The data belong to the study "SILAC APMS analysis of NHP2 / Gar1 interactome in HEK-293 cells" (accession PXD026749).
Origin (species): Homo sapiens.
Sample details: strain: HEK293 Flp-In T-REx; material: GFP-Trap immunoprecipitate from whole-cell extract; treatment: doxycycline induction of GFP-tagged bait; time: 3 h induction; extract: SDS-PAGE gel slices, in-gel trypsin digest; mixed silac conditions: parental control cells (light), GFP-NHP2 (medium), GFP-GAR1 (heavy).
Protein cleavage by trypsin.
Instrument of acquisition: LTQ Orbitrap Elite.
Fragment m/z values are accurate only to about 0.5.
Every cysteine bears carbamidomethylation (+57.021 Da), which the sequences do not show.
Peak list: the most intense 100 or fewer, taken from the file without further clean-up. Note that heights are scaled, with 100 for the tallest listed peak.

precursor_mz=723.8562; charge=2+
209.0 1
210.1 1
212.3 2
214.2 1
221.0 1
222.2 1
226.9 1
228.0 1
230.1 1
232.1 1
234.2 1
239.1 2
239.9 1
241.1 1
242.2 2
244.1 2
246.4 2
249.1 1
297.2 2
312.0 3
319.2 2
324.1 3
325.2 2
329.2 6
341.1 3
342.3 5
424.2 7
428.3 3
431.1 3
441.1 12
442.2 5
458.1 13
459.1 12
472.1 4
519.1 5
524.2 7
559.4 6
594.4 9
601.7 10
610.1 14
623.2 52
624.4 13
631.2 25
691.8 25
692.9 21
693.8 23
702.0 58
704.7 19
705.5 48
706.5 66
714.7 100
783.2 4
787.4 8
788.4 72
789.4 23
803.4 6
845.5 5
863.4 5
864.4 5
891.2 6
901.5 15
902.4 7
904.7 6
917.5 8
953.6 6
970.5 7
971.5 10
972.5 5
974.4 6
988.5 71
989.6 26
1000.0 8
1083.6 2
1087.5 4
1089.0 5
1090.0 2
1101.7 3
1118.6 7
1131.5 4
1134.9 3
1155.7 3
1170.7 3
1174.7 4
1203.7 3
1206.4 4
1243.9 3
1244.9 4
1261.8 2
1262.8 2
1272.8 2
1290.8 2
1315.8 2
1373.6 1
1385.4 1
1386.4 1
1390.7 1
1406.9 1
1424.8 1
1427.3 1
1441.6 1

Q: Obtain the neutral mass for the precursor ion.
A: With 1.00728 as the proton mass, (m/z − 1.00728) × 2 = 1445.698 Da.

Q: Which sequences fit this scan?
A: GSQSVSLGSSVESGR[Label:13C(6)15N(4)]
Match confidence: 99%

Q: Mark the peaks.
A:
242.2 → y2
329.2 → y3
342.3 → b4-H2O
431.1 → a5
441.1 → b5-H2O or y4-NH3
458.1 → y4
714.7 → prec-H2O^2
788.4 → y8
789.4 → y8 M+1
803.4 → b9
901.5 → y9
902.4 → y9 M+1
970.5 → y10-H2O
971.5 → b11-H2O or y10-NH3
988.5 → y10
1087.5 → y11
1118.6 → b12
1174.7 → y12

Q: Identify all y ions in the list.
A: y2, y3, y4, y8, y9, y10, y11 and y12.

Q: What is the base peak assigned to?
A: The peak at m/z 714.7 is the ion prec-H2O^2, which here means the whole peptide after loss of water.